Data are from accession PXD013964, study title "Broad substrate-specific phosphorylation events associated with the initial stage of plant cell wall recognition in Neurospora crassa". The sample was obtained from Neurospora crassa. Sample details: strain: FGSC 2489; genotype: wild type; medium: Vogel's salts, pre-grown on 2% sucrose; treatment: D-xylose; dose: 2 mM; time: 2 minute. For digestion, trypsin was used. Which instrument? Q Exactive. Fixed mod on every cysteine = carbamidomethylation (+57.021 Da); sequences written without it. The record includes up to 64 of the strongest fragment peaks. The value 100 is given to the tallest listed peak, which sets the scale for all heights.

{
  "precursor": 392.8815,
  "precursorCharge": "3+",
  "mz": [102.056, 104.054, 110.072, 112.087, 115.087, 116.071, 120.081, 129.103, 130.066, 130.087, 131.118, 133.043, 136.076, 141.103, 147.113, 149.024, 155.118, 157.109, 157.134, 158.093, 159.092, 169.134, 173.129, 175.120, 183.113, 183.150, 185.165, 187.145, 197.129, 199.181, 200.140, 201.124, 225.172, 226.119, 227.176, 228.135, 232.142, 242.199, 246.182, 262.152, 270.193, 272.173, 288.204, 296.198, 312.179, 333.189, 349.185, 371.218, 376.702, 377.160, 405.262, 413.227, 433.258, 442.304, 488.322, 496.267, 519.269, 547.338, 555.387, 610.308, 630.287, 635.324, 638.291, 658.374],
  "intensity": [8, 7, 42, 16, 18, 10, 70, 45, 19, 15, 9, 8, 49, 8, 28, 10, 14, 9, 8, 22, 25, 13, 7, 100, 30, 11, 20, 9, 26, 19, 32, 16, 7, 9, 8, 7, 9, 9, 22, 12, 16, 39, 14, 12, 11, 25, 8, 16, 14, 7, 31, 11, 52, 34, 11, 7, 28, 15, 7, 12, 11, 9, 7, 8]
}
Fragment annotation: 175.120: y1 +R, 232.142: y2 +G, 333.189: y3 +T, 519.269: y4 +W, 270.193: b2 +RL, 433.258: b3 +Y, 658.374: b5 +PQ, 157.109: y1-H2O, 158.093: y1-NH3, 242.199: a2, 405.262: a3, 112.087: immonium R-NH3, 136.076: immonium Y, 159.092: immonium W
Proposed peptide: RLYPQWTGR
Reliability: 99%
PTMs: none
Intensity explained: 33%
Bonds covered: 6 of 8
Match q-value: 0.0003
Protein: Phosphatidylinositol transporter (NCU07320, Q7SA42)
Observed mass: 1175.623 Da